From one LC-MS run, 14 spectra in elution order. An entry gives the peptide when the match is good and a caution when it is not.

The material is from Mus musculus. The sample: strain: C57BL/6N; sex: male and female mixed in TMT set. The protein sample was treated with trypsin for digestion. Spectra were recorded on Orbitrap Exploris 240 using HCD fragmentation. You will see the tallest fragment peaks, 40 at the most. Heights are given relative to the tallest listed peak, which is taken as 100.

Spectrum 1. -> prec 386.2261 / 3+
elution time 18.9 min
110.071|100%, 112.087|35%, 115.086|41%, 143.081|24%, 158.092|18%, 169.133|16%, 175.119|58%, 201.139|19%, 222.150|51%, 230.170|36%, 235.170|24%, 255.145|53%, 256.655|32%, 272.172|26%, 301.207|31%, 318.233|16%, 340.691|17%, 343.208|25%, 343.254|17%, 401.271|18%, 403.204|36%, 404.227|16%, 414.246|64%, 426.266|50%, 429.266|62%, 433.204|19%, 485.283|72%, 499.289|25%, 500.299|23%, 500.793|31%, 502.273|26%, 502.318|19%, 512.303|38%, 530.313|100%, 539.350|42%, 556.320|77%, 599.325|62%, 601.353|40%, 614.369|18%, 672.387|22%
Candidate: (+229.16)-AQTAAAAAPR (prob. 99%)
Modifications: a TMT 6/10/11-plex tag on the N-terminus; Chemical formula: C46[13C]4H86N15[15N]O15; Precursor error: +0.1 ppm; Backbone bonds with an ion: 9 of 9; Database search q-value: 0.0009; Species: Mus musculus
Fragment matches:
110.071|100% ?, 112.087|35% R-NH3 immonium, 115.086|41% int. AA-CO, 143.081|24% int. AA, 158.092|18% y1-NH3, 169.133|16% ?, 175.119|58% y1, 201.139|19% ?, 222.150|51% ?, 230.170|36% tag ion, 235.170|24% ?, 255.145|53% y2-NH3, 256.655|32% ?, 272.172|26% y2, 301.207|31% b1, 318.233|16% ?, 340.691|17% ?, 343.208|25% y3, 343.254|17% ?, 401.271|18% a2, 403.204|36% ?, 404.227|16% ?, 414.246|64% y4, 426.266|50% ?, 429.266|62% b2, 433.204|19% ?, 485.283|72% y5, 499.289|25% ?, 500.299|23% ?, 500.793|31% ?, 502.273|26% ?, 502.318|19% a3, 512.303|38% b3-H2O, 530.313|100% b3, 539.350|42% ?, 556.320|77% y6, 599.325|62% ?, 601.353|40% b4, 614.369|18% ?, 672.387|22% b5

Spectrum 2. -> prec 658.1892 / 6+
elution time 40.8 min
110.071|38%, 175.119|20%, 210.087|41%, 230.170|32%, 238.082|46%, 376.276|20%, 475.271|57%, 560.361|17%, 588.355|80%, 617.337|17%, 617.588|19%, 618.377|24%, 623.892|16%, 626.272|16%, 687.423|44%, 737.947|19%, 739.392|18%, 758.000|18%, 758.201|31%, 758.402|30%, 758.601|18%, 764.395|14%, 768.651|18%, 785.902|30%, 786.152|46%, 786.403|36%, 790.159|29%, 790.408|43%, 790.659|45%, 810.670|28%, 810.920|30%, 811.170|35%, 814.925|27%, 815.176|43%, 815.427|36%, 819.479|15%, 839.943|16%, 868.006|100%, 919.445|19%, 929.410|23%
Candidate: (+229.16)-ASSIVVSGTPIRRPMGQMRPDNSK(+229.16)PPVYGAC(+57.02)R at M+1 (prob. 60%)
Fragment matches:
110.071|38% ?, 175.119|20% y1, 210.087|41% ?, 230.170|32% tag ion, 238.082|46% ?, 376.276|20% ?, 475.271|57% b3, 560.361|17% a4, 588.355|80% b4, 617.337|17% ?, 617.588|19% ?, 618.377|24% ?, 623.892|16% ?, 626.272|16% y5, 687.423|44% b5, 737.947|19% ?, 739.392|18% y11²⁺, 758.000|18% ?, 758.201|31% ?, 758.402|30% ?, 758.601|18% ?, 764.395|14% ?, 768.651|18% ?, 785.902|30% ?, 786.152|46% ?, 786.403|36% ?, 790.159|29% ?, 790.408|43% ?, 790.659|45% ?, 810.670|28% ?, 810.920|30% ?, 811.170|35% ?, 814.925|27% ?, 815.176|43% ?, 815.427|36% ?, 819.479|15% ?, 839.943|16% ?, 868.006|100% ?, 919.445|19% y8, 929.410|23% ?

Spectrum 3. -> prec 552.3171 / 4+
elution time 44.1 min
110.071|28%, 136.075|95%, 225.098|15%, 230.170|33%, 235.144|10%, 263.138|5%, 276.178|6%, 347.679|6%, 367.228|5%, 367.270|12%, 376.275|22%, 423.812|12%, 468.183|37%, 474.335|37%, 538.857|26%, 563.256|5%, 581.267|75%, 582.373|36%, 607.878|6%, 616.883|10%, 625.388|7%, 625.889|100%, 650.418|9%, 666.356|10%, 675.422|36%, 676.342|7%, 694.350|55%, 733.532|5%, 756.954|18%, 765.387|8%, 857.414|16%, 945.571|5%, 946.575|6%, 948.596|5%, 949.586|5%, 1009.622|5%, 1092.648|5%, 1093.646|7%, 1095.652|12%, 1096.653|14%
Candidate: HSENILYVSSETIK(+229.16)K(+229.16) (prob. 99%)
Modifications: a TMT 6/10/11-plex tag on K14 and a TMT 6/10/11-plex tag on K15; Chemical formula: C93[13C]8H166N22[15N]2O30; Precursor error: -0.8 ppm; Backbone bonds with an ion: 12 of 14; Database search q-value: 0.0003; Species: Mus musculus
Fragment matches:
110.071|28% H immonium, 136.075|95% Y immonium, 225.098|15% b2, 230.170|33% tag ion, 235.144|10% int. YV-CO, 263.138|5% int. YV, 276.178|6% ?, 347.679|6% b6²⁺, 367.228|5% ?, 367.270|12% y2²⁺, 376.275|22% y1, 423.812|12% y3²⁺, 468.183|37% b4, 474.335|37% y4²⁺, 538.857|26% y5²⁺, 563.256|5% b5-H2O, 581.267|75% b5, 582.373|36% y6²⁺, 607.878|6% ?, 616.883|10% y7-H2O²⁺, 625.388|7% ?, 625.889|100% y7²⁺, 650.418|9% ?, 666.356|10% a6, 675.422|36% y8²⁺, 676.342|7% b6-H2O, 694.350|55% b6, 733.532|5% y2, 756.954|18% y9²⁺, 765.387|8% ?, 857.414|16% b7, 945.571|5% ?, 946.575|6% ?, 948.596|5% ?, 949.586|5% ?, 1009.622|5% ?, 1092.648|5% ?, 1093.646|7% ?, 1095.652|12% ?, 1096.653|14% ?

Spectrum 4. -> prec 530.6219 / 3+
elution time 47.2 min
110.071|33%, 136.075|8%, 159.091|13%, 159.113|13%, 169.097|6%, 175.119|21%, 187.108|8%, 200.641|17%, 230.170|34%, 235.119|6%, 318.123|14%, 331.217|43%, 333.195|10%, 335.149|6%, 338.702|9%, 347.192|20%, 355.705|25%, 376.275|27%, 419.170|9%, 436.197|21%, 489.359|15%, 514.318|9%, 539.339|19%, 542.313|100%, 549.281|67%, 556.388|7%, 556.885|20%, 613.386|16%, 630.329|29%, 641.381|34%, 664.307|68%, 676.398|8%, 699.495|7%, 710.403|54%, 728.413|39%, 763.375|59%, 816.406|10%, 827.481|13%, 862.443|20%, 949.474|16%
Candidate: (+229.16)-TPNVSVVDLTC(+57.02)R (prob. 99%)
Modifications: a TMT 6/10/11-plex tag on the N-terminus and carbamidomethylation on C11; Chemical formula: C64[13C]4H117N18[15N]O22S; Precursor error: -0.4 ppm; Backbone bonds with an ion: 10 of 11; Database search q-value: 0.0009
Fragment matches:
110.071|33% ?, 136.075|8% ?, 159.091|13% ?, 159.113|13% int. VS-CO, 169.097|6% int. VS-H2O, 175.119|21% y1, 187.108|8% int. VS, 200.641|17% ?, 230.170|34% tag ion, 235.119|6% ?, 318.123|14% y2-NH3, 331.217|43% b1, 333.195|10% ?, 335.149|6% y2, 338.702|9% ?, 347.192|20% ?, 355.705|25% ?, 376.275|27% ?, 419.170|9% y3-NH3, 436.197|21% y3, 489.359|15% ?, 514.318|9% a3, 539.339|19% ?, 542.313|100% b3, 549.281|67% y4, 556.388|7% ?, 556.885|20% ?, 613.386|16% a4, 630.329|29% y11²⁺, 641.381|34% b4, 664.307|68% y5, 676.398|8% ?, 699.495|7% ?, 710.403|54% b5-H2O, 728.413|39% b5, 763.375|59% y6, 816.406|10% ?, 827.481|13% b6, 862.443|20% y7, 949.474|16% y8

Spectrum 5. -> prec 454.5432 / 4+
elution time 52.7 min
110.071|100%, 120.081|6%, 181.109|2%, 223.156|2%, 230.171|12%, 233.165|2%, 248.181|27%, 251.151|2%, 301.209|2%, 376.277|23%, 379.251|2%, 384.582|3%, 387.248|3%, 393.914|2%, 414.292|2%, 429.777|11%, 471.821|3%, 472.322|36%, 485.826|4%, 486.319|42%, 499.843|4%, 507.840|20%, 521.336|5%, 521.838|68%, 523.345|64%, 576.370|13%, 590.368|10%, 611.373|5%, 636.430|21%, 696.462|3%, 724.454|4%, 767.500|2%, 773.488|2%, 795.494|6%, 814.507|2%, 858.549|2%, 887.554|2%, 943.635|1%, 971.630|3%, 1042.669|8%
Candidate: (+229.16)-LTCRILLHLFK(+229.16) (prob. 45%)
Fragment matches:
110.071|100% H immonium, 120.081|6% F immonium, 181.109|2% ?, 223.156|2% int. LH-CO, 230.171|12% tag ion, 233.165|2% ?, 248.181|27% ?, 251.151|2% int. LH, 301.209|2% ?, 376.277|23% y1, 379.251|2% ?, 384.582|3% ?, 387.248|3% y4²⁺, 393.914|2% b8³⁺, 414.292|2% ?, 429.777|11% ?, 471.821|3% ?, 472.322|36% ?, 485.826|4% ?, 486.319|42% ?, 499.843|4% ?, 507.840|20% ?, 521.336|5% ?, 521.838|68% b7²⁺, 523.345|64% y2, 576.370|13% ?, 590.368|10% b8²⁺, 611.373|5% ?, 636.430|21% y3, 696.462|3% ?, 724.454|4% ?, 767.500|2% ?, 773.488|2% y4, 795.494|6% ?, 814.507|2% ?, 858.549|2% ?, 887.554|2% ?, 943.635|1% ?, 971.630|3% ?, 1042.669|8% b7

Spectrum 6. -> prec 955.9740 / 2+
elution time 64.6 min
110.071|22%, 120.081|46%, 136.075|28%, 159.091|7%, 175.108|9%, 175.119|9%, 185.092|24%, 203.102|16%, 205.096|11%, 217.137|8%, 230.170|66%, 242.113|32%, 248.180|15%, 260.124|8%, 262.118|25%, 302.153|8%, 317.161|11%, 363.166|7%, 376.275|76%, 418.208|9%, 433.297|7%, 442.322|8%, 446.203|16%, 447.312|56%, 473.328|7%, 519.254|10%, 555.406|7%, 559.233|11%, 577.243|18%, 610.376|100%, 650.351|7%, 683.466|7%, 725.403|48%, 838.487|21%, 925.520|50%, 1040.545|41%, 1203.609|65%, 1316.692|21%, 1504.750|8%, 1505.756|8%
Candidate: TTGFGMIYDSLDYAK(+229.16) (prob. 99%)
Modifications: a TMT 6/10/11-plex tag on K15; Chemical formula: C84[13C]4H132N17[15N]O27S; Precursor error: -0.0 ppm; Backbone bonds with an ion: 12 of 14; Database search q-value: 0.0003; Species: Mus musculus
Fragment matches:
110.071|22% ?, 120.081|46% F immonium, 136.075|28% Y immonium, 159.091|7% ?, 175.108|9% a2, 175.119|9% ?, 185.092|24% b2-H2O, 203.102|16% b2, 205.096|11% int. GF, 217.137|8% ?, 230.170|66% tag ion, 242.113|32% b3-H2O, 248.180|15% ?, 260.124|8% b3, 262.118|25% int. GFG, 302.153|8% int. GMI, 317.161|11% ?, 363.166|7% int. TGFG, 376.275|76% y1, 418.208|9% ?, 433.297|7% ?, 442.322|8% ?, 446.203|16% b5-H2O, 447.312|56% y2, 473.328|7% ?, 519.254|10% ?, 555.406|7% ?, 559.233|11% ?, 577.243|18% b6-H2O, 610.376|100% y3, 650.351|7% ?, 683.466|7% ?, 725.403|48% y4, 838.487|21% y5, 925.520|50% y6, 1040.545|41% y7, 1203.609|65% y8, 1316.692|21% y9, 1504.750|8% y11, 1505.756|8% y11 13C

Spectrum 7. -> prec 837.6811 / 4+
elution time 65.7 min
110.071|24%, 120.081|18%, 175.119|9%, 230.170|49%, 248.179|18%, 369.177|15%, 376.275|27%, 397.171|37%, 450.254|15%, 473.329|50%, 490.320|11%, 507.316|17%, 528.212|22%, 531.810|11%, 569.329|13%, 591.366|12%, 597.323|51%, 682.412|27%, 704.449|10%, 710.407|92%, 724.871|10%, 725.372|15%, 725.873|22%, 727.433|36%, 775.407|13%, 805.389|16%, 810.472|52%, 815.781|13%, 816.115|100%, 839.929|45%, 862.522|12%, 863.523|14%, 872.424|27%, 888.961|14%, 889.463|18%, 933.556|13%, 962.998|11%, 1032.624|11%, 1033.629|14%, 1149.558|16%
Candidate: (+229.16)-TSNTN(+0.98)GVDTILDK(+229.16)VDGVSAEPTPESWR (prob. 50%); or (+229.16)-TSN(+0.98)TNGVDTILDK(+229.16)VDGVSAEPTPESWR (prob. 5%)
Positional isomers that this scan does not fully resolve.
Fragment matches, assuming the first:
110.071|24% ?, 120.081|18% ?, 175.119|9% y1, 230.170|49% tag ion, 248.179|18% ?, 369.177|15% ?, 376.275|27% ?, 397.171|37% ?, 450.254|15% ?, 473.329|50% ?, 490.320|11% ?, 507.316|17% ?, 528.212|22% ?, 531.810|11% ?, 569.329|13% ?, 591.366|12% ?, 597.323|51% ?, 682.412|27% ?, 704.449|10% ?, 710.407|92% ?, 724.871|10% ?, 725.372|15% ?, 725.873|22% ?, 727.433|36% ?, 775.407|13% ?, 805.389|16% b6, 810.472|52% ?, 815.781|13% ?, 816.115|100% ?, 839.929|45% ?, 862.522|12% ?, 863.523|14% ?, 872.424|27% y7, 888.961|14% ?, 889.463|18% ?, 933.556|13% ?, 962.998|11% ?, 1032.624|11% ?, 1033.629|14% ?, 1149.558|16% ?

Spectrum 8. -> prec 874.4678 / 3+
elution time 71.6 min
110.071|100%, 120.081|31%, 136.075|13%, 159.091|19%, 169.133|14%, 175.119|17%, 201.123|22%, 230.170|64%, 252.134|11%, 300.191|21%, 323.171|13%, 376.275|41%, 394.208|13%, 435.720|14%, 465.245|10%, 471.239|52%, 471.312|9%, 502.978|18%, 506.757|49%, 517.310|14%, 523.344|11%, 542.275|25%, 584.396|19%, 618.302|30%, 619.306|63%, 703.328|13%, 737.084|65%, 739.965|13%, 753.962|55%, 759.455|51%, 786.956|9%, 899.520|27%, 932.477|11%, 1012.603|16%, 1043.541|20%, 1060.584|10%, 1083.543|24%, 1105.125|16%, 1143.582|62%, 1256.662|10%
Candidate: SIVVHPAAGYMFLSDWFRPAK(+229.16) (prob. 85%)
Modifications: a TMT 6/10/11-plex tag on K21; Chemical formula: C122[13C]4H186N29[15N]O29S; Precursor error: -0.4 ppm; Backbone bonds with an ion: 5 of 20; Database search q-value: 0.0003; Species: Mus musculus
Fragment matches:
110.071|100% H immonium, 120.081|31% F immonium, 136.075|13% Y immonium, 159.091|19% W immonium, 169.133|14% ?, 175.119|17% ?, 201.123|22% b2, 230.170|64% tag ion, 252.134|11% ?, 300.191|21% b3, 323.171|13% ?, 376.275|41% y1, 394.208|13% ?, 435.720|14% ?, 465.245|10% ?, 471.239|52% ?, 471.312|9% ?, 502.978|18% ?, 506.757|49% ?, 517.310|14% y6²⁺, 523.344|11% ?, 542.275|25% ?, 584.396|19% ?, 618.302|30% ?, 619.306|63% ?, 703.328|13% ?, 737.084|65% ?, 739.965|13% ?, 753.962|55% ?, 759.455|51% ?, 786.956|9% ?, 899.520|27% ?, 932.477|11% ?, 1012.603|16% ?, 1043.541|20% y16²⁺, 1060.584|10% ?, 1083.543|24% ?, 1105.125|16% ?, 1143.582|62% ?, 1256.662|10% ?

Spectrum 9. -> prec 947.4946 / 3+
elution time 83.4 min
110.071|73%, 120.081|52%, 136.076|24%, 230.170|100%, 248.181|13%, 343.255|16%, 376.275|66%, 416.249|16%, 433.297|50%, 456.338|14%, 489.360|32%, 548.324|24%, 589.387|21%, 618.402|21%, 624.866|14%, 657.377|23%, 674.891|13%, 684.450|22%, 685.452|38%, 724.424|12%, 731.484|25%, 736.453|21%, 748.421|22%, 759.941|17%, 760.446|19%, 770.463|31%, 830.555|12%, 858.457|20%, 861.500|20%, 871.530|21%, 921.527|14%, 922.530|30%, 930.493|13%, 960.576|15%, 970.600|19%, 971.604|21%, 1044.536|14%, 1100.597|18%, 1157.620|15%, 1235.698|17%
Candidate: (+229.16)-DLQAIC(+57.02)GLSC(+57.02)DELSSMVLELK(+229.16) at M+1 (prob. 90%)
Modifications: a TMT 6/10/11-plex tag on the N-terminus, carbamidomethylation on C6, carbamidomethylation on C10 and a TMT 6/10/11-plex tag on K21; Chemical formula: C115[13C]8H209N27[15N]2O40S3; Backbone bonds with an ion: 9 of 20
Fragment matches:
110.071|73% ?, 120.081|52% ?, 136.076|24% ?, 230.170|100% tag ion, 248.181|13% ?, 343.255|16% ?, 376.275|66% y1, 416.249|16% ?, 433.297|50% ?, 456.338|14% ?, 489.360|32% y2, 548.324|24% ?, 589.387|21% ?, 618.402|21% y3, 624.866|14% ?, 657.377|23% b4, 674.891|13% ?, 684.450|22% ?, 685.452|38% ?, 724.424|12% ?, 731.484|25% y4, 736.453|21% ?, 748.421|22% ?, 759.941|17% ?, 760.446|19% ?, 770.463|31% b5, 830.555|12% y5, 858.457|20% ?, 861.500|20% ?, 871.530|21% ?, 921.527|14% ?, 922.530|30% ?, 930.493|13% b6, 960.576|15% ?, 970.600|19% ?, 971.604|21% ?, 1044.536|14% ?, 1100.597|18% b8, 1157.620|15% ?, 1235.698|17% ?

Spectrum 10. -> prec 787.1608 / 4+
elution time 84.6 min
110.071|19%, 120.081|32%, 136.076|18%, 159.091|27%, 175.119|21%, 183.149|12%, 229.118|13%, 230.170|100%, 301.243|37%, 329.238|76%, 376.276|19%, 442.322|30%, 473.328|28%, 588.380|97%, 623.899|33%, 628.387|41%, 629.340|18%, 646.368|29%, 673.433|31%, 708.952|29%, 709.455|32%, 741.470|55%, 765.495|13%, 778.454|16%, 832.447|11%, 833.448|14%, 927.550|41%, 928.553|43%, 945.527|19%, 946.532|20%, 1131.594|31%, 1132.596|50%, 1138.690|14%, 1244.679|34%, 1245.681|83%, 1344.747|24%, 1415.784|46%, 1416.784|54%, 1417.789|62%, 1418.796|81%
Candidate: IDMYADGTQDLMMMIAVAPFK(+229.16)TPK(+229.16) (prob. 90%)
Modifications: a TMT 6/10/11-plex tag on K21 and a TMT 6/10/11-plex tag on K24; Chemical formula: C135[13C]8H231N29[15N]2O39S4; Precursor error: +0.1 ppm; Backbone bonds with an ion: 8 of 23; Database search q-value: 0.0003; Species: Mus musculus
Fragment matches:
110.071|19% ?, 120.081|32% F immonium, 136.076|18% Y immonium, 159.091|27% ?, 175.119|21% ?, 183.149|12% ?, 229.118|13% b2, 230.170|100% tag ion, 301.243|37% ?, 329.238|76% ?, 376.276|19% y1, 442.322|30% ?, 473.328|28% y2, 588.380|97% y6²⁺, 623.899|33% y7²⁺, 628.387|41% ?, 629.340|18% ?, 646.368|29% ?, 673.433|31% y8²⁺, 708.952|29% y9²⁺, 709.455|32% y9²⁺ 13C, 741.470|55% ?, 765.495|13% y10²⁺, 778.454|16% ?, 832.447|11% ?, 833.448|14% ?, 927.550|41% ?, 928.553|43% ?, 945.527|19% ?, 946.532|20% ?, 1131.594|31% ?, 1132.596|50% ?, 1138.690|14% ?, 1244.679|34% ?, 1245.681|83% ?, 1344.747|24% ?, 1415.784|46% ?, 1416.784|54% ?, 1417.789|62% ?, 1418.796|81% ?

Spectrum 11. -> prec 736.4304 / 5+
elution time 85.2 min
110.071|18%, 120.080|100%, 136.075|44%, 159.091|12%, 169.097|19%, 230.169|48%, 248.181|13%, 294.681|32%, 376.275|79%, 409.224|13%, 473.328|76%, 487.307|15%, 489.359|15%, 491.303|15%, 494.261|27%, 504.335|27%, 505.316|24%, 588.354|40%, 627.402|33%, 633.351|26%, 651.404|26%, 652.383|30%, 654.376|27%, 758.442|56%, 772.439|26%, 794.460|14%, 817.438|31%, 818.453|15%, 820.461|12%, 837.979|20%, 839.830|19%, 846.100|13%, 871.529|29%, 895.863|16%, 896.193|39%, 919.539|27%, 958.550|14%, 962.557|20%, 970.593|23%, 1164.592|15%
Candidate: (+229.16)-LLGNMIVIVLGHHLGK(+229.16)DFTPAAQAAFQ(+0.98)K(+229.16) (prob. 75%)
Fragment matches:
110.071|18% H immonium, 120.080|100% F immonium, 136.075|44% ?, 159.091|12% ?, 169.097|19% int. PA, 230.169|48% tag ion, 248.181|13% ?, 294.681|32% ?, 376.275|79% y1, 409.224|13% ?, 473.328|76% ?, 487.307|15% y2-H2O, 489.359|15% ?, 491.303|15% ?, 494.261|27% ?, 504.335|27% ?, 505.316|24% y2, 588.354|40% ?, 627.402|33% b4, 633.351|26% ?, 651.404|26% ?, 652.383|30% y3, 654.376|27% ?, 758.442|56% b5, 772.439|26% ?, 794.460|14% y5, 817.438|31% ?, 818.453|15% ?, 820.461|12% ?, 837.979|20% ?, 839.830|19% b19³⁺, 846.100|13% ?, 871.529|29% b6, 895.863|16% b21³⁺, 896.193|39% b21³⁺ 13C, 919.539|27% b22³⁺, 958.550|14% ?, 962.557|20% ?, 970.593|23% b7, 1164.592|15% ?

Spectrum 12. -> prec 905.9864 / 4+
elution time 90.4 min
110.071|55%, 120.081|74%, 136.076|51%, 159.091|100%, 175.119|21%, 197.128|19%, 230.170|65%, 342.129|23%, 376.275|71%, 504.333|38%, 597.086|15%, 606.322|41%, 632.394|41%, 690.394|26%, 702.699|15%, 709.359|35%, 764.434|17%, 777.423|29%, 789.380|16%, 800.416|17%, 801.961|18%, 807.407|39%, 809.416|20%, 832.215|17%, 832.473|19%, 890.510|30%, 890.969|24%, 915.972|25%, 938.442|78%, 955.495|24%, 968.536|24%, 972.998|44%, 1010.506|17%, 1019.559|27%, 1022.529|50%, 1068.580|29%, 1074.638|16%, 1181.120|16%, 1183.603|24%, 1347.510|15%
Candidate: (+229.16)-FDGILGMGYPHISVNNVLPVFDNLM(+15.99)QQK(+229.16) (prob. 90%)
Modifications: a TMT 6/10/11-plex tag on the N-terminus, oxidation on M25 and a TMT 6/10/11-plex tag on K28; Chemical formula: C159[13C]8H260N38[15N]2O45S2; Precursor error: +6.3 ppm; Backbone bonds with an ion: 10 of 27; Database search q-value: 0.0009
Fragment matches:
110.071|55% H immonium, 120.081|74% F immonium, 136.076|51% Y immonium, 159.091|100% ?, 175.119|21% ?, 197.128|19% int. PV, 230.170|65% tag ion, 342.129|23% ?, 376.275|71% y1, 504.333|38% y2, 597.086|15% ?, 606.322|41% ?, 632.394|41% y3, 690.394|26% ?, 702.699|15% ?, 709.359|35% b11²⁺, 764.434|17% ?, 777.423|29% ?, 789.380|16% ?, 800.416|17% b13-H2O²⁺, 801.961|18% ?, 807.407|39% ?, 809.416|20% b13²⁺, 832.215|17% ?, 832.473|19% b6, 890.510|30% ?, 890.969|24% ?, 915.972|25% b15²⁺, 938.442|78% ?, 955.495|24% ?, 968.536|24% ?, 972.998|44% b16²⁺, 1010.506|17% ?, 1019.559|27% ?, 1022.529|50% b17²⁺, 1068.580|29% ?, 1074.638|16% ?, 1181.120|16% ?, 1183.603|24% b9, 1347.510|15% ?

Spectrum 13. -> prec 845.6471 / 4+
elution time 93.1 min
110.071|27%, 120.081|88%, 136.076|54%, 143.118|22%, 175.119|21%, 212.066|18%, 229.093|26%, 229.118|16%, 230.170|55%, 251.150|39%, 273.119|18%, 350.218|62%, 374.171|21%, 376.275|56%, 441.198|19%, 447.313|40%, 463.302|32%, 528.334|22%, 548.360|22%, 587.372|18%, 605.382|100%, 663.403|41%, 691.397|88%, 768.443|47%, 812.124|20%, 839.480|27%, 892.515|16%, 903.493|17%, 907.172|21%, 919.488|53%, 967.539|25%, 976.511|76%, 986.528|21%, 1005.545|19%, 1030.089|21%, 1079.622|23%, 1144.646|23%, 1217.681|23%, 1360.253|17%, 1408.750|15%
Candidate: NNPEYSSFFGVMGASSAMVFSAMGAAYGTAK(+229.16) (prob. 90%)
Modifications: a TMT 6/10/11-plex tag on K31; Chemical formula: C147[13C]4H224N35[15N]O46S3; Precursor error: +0.9 ppm; Backbone bonds with an ion: 8 of 30; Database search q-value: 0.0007
Fragment matches:
110.071|27% ?, 120.081|88% F immonium, 136.076|54% Y immonium, 143.118|22% ?, 175.119|21% ?, 212.066|18% b2-NH3, 229.093|26% b2, 229.118|16% ?, 230.170|55% tag ion, 251.150|39% ?, 273.119|18% ?, 350.218|62% ?, 374.171|21% ?, 376.275|56% y1, 441.198|19% ?, 447.313|40% y2, 463.302|32% ?, 528.334|22% ?, 548.360|22% y3, 587.372|18% y4-H2O, 605.382|100% y4, 663.403|41% ?, 691.397|88% ?, 768.443|47% y5, 812.124|20% ?, 839.480|27% y6, 892.515|16% y7-H2O, 903.493|17% ?, 907.172|21% ?, 919.488|53% ?, 967.539|25% y8, 976.511|76% ?, 986.528|21% ?, 1005.545|19% ?, 1030.089|21% ?, 1079.622|23% ?, 1144.646|23% ?, 1217.681|23% ?, 1360.253|17% ?, 1408.750|15% ?

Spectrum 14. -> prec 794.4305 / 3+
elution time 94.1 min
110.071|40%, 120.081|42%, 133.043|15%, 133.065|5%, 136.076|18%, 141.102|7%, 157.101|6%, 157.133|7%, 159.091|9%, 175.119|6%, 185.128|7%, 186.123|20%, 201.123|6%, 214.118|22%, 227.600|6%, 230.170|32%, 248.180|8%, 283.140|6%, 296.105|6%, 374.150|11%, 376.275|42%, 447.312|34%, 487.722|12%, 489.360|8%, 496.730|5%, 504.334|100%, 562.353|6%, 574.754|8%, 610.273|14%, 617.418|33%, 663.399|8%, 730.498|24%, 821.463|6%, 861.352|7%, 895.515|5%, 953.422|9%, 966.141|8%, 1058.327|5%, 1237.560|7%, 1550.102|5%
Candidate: NVC(+57.02)YSPASISSALAMVLLGAK(+229.16) (prob. 90%)
Modifications: carbamidomethylation on C3 and a TMT 6/10/11-plex tag on K21; Chemical formula: C102[13C]4H178N25[15N]O31S2; Precursor error: -0.0 ppm; Backbone bonds with an ion: 8 of 20; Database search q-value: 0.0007; Species: Mus musculus
Fragment matches:
110.071|40% ?, 120.081|42% ?, 133.043|15% C(cam) immonium, 133.065|5% ?, 136.076|18% Y immonium, 141.102|7% ?, 157.101|6% ?, 157.133|7% int. AL-CO, 159.091|9% ?, 175.119|6% ?, 185.128|7% int. AL, 186.123|20% a2, 201.123|6% int. SI, 214.118|22% b2, 227.600|6% ?, 230.170|32% tag ion, 248.180|8% ?, 283.140|6% ?, 296.105|6% ?, 374.150|11% b3, 376.275|42% y1, 447.312|34% y2, 487.722|12% ?, 489.360|8% ?, 496.730|5% ?, 504.334|100% y3, 562.353|6% ?, 574.754|8% ?, 610.273|14% ?, 617.418|33% y4, 663.399|8% ?, 730.498|24% y5, 821.463|6% ?, 861.352|7% b8-H2O, 895.515|5% ?, 953.422|9% ?, 966.141|8% ?, 1058.327|5% ?, 1237.560|7% b12, 1550.102|5% ?